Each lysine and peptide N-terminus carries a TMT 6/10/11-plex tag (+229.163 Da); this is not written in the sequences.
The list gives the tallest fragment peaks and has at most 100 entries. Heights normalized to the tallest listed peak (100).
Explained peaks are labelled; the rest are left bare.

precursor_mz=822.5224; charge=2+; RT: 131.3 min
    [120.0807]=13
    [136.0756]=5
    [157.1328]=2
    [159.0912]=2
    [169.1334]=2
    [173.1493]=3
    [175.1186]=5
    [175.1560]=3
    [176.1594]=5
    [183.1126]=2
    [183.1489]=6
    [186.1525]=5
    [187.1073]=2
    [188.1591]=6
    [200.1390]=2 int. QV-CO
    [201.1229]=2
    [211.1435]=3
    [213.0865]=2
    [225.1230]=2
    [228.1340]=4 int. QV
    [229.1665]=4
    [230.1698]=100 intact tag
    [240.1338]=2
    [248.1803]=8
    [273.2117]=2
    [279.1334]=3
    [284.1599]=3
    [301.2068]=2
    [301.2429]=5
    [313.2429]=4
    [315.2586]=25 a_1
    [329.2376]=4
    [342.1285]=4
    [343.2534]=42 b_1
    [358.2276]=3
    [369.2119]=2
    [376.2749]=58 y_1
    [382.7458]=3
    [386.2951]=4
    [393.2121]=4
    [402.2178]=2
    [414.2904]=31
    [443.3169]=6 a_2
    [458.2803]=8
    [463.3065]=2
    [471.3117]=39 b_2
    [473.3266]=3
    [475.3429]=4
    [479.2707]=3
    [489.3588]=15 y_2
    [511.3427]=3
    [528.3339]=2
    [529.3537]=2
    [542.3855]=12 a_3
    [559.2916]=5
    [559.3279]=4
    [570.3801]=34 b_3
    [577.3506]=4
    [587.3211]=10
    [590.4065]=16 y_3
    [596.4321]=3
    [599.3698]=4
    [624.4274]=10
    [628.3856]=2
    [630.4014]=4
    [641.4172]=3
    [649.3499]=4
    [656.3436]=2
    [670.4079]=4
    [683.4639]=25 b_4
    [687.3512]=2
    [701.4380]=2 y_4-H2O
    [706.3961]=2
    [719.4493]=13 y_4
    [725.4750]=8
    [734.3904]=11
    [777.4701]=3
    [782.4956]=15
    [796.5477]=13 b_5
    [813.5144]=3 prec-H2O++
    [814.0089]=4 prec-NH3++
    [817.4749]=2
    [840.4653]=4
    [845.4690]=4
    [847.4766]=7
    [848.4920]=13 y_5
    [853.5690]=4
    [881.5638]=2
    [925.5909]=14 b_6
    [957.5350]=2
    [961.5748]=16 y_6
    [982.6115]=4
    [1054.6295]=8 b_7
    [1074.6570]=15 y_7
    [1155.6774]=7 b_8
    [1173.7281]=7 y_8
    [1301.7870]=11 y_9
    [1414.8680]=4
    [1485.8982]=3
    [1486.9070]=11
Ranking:
1. IQVLLEETLK (firm)
Modifications: only the fixed ones | Elemental formula: C70[13C]8H136N14[15N]2O21 | Theoretical neutral mass: 1643.0275 Da | Mass error: +1.7 ppm | Matched intensity: 61% | Bonds covered: 9 of 9 | Source protein: Nuclear receptor-binding protein homolog (Madm, Q9Y0Y6) | Organism: Drosophila melanogaster | Observed mass: 1643.030 Da | Residues whose order the peaks leave open: none

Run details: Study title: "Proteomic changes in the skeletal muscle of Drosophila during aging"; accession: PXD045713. This sample is of Drosophila melanogaster origin. Sample conditions: run type: fraction series; strain: w1118; material: thorax (skeletal muscle), male; mixed conditions: age 1 week and 8 weeks; fraction: 6. The proteins underwent trypsin digestion. The instrument in this experiment was Orbitrap Fusion; ions were fragmented by HCD.